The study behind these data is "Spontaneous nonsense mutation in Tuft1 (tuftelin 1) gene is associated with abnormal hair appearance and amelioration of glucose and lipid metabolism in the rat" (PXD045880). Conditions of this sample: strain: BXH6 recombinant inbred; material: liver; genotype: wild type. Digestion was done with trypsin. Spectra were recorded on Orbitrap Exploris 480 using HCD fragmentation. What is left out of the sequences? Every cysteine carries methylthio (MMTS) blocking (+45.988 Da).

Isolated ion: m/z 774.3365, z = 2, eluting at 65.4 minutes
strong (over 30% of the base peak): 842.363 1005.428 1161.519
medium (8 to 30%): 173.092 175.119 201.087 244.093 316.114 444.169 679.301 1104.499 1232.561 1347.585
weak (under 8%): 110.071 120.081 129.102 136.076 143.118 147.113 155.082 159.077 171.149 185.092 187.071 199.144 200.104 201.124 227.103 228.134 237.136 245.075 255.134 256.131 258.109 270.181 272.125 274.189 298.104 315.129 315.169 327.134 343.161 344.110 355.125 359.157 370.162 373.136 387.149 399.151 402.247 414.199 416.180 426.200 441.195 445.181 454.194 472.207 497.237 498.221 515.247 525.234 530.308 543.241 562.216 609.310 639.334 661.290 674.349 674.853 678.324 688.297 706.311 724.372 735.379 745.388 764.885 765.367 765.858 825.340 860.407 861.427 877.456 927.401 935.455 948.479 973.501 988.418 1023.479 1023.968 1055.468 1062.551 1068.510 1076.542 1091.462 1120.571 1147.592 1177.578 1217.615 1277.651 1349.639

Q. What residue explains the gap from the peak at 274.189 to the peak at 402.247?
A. It works out to 128.058, which fits glutamine (Q) (residue mass 128.059).

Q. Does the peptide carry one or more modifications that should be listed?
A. None.

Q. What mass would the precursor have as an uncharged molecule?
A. Result 1546.658 Da; calc: (m/z − 1.00728) × 2.

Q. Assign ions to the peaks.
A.
175.12 y1 +R
274.19 y2 +V
402.25 y3 +Q
530.31 y4 +Q
679.30 y5 +C
842.36 y6 +Y
1005.43 y7 +Y
1104.50 y8 +V
1161.52 y9 +G
1232.56 y10 +A
1347.59 y11 +D
201.09 b2 +AE
316.11 b3 +D
387.15 b4 +A
444.17 b5 +G
543.24 b6 +V
706.31 b7 +Y
825.34 y6-NH3
298.10 b3-H2O
525.23 b6-H2O
688.30 b7-H2O
173.09 a2
359.16 a4
416.18 a5
515.25 a6
159.08 internal DA-CO
187.07 internal DA
228.13 internal QV
244.09 internal DAG
245.08 internal ED
327.13 internal YY
343.16 internal DAGV
373.14 internal EDAG
426.20 internal VYY
136.08 immonium Y

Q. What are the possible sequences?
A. AEDAGVYYCQQVR (firm)

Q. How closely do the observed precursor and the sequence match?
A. Since the calculated m/z is 774.3345, the error works out to +2.6 ppm.

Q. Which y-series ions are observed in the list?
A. y1, y2, y3, y4, y5, y6, y7, y8, y9, y10 and y11.